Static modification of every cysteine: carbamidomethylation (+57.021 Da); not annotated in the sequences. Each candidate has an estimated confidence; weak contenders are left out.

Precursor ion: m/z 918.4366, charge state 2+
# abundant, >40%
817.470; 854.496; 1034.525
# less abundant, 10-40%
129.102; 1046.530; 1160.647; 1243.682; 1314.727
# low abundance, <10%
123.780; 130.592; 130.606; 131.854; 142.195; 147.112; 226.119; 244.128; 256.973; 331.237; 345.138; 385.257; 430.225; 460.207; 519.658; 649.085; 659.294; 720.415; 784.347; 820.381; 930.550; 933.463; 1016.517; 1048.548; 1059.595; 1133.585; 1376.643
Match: DKTDDQVTIECAEAIK
Confidence: 99%
Modified residues: only the fixed ones
Formula: C75H126N20O31S
Calculated monoisotopic mass: 1834.8619 Da
Explained intensity: 29%
Bond coverage: 8 of 15
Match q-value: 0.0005
Observed mass: 1834.859 Da
What each peak is:
y1	147.11
y3	331.24
y7	820.38
y8	933.46
y9	1034.53
y10	1133.59
b2	244.13
b4	460.21
y1-H2O	129.10
y9-H2O	1016.52
b2-H2O	226.12
b7-H2O	784.35

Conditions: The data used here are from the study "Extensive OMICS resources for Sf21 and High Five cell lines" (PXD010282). Organisms in this study: Spodoptera frugiperda and Trichoplusia ni. The sample: strain: High Five; material: cells; extract: tryptic peptides, high pH reversed-phase prefractionated; method: MaxQuant Andromeda peak list, HCD FTMS. The proteins were cleaved with trypsin. Note that fragments of known charge are reported as if singly charged.